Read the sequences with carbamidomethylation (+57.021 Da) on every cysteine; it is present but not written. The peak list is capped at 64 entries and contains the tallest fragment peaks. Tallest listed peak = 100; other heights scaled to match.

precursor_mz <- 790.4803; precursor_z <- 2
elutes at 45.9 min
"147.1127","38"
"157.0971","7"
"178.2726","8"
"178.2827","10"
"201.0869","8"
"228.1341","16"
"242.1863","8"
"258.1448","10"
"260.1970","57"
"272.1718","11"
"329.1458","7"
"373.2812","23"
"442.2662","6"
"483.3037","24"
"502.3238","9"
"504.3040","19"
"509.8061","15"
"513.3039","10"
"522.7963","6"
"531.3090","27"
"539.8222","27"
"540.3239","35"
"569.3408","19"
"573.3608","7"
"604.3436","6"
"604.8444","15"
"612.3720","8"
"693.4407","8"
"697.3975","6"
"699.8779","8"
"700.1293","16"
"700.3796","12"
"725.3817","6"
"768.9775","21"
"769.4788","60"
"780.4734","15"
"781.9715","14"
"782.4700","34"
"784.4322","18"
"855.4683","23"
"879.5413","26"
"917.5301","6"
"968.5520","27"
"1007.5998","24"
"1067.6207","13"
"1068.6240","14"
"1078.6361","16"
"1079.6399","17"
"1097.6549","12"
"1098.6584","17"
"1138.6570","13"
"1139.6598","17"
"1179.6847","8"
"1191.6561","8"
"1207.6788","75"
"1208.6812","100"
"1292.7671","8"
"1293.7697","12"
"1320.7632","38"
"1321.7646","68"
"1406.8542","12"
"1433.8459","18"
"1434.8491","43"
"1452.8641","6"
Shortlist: {"[Carbamyl]-LAVRPLSVQAEILK": "fair, 75%"}
Peaks accounted for:
mz,ion
147.1127,y1
157.0971,b1
201.0869,AE internal
228.1341,b2
242.1863,y2-H2O
260.1970,y2
329.1458,QAE internal
373.2812,y3
483.3037,b4
502.3238,y4
504.3040,b9++
531.3090,b10-NH3++
539.8222,b10++
540.3239,y10-H2O++
573.3608,y5
604.3436,b11++
693.4407,b6
780.4734,b7
781.9715,p-NH3++
782.4700,y7-H2O
879.5413,b8
1007.5998,b9
1078.6361,b10
1079.6399,y10-H2O
1097.6549,y10
1179.6847,a11
1207.6788,b11
1208.6812,b11 13C
1292.7671,a12
1293.7697,a12 13C
1320.7632,b12
1433.8459,b13

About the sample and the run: Species listed for the study: Homo sapiens and Mus musculus. Digested with trypsin. Instrument and fragmentation method: Orbitrap Fusion Lumos, HCD.